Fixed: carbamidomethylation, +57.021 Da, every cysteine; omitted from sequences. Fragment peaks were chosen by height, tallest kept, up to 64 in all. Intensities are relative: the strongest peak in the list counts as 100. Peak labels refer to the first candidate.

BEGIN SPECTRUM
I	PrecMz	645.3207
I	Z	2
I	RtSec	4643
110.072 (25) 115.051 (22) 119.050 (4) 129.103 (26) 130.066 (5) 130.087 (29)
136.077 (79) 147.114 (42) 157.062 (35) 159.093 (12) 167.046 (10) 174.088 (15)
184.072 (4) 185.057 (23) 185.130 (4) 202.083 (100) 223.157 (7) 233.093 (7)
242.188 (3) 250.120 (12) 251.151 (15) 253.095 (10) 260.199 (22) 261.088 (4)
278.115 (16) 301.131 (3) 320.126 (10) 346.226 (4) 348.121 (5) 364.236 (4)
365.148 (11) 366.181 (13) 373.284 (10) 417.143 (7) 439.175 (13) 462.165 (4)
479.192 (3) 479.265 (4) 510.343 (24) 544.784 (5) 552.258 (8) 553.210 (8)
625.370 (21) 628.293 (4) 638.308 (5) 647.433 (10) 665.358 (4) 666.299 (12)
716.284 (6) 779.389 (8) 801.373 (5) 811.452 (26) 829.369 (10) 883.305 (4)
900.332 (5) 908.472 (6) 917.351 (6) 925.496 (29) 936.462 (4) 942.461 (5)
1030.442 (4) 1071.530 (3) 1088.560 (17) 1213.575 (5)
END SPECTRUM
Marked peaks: y1 +K (147.114), y2 +L (260.199), y3 +L (373.284), y4 +H (510.343), y5 +D (625.370), y6 +W (811.452), y7 +N (925.496), y8 +Y (1088.560), y8++ (544.784), b2 +SN (202.083), b3 +Y (365.148), b4 +N (479.192), b7 +WDH (917.351), b8 +L (1030.442), y1-H2O (129.103), y1-NH3 (130.087), y2-H2O (242.188), y7-NH3 (908.472), y8-NH3 (1071.530), b2-H2O (184.072), b2-NH3 (185.057), b3-NH3 (348.121), b4-NH3 (462.165), b7-NH3 (900.332), a2 (174.088), int HL-CO (223.157), int NY-CO (250.120), int HL (251.151), int DH (253.095), int NY (278.115), int NW (301.131), int HLL (364.236), int DHL (366.181), int WDH (439.175), int DHLL (479.265), int WDHL (552.258), imm. H (110.072), imm. Y (136.077), imm. W (159.093)
Best candidate: SNYNWDHLLK
Probability: 0.99
Mods: none
Cleavages seen: 8 of 9
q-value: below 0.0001
Protein match: Aspartate transaminase (AAT1, A0A1D8PHC9)
Precursor neutral mass: 1288.627 Da
Order not shown by the fragments: S1-N2

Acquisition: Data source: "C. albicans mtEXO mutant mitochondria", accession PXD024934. In terms of species, the sample is from Candida albicans. Sample details: material: isolated mitochondria; extract: FASP trypsin digest. The peptides come from proteins digested with trypsin. Data were collected with HCD fragmentation on LTQ Orbitrap Elite.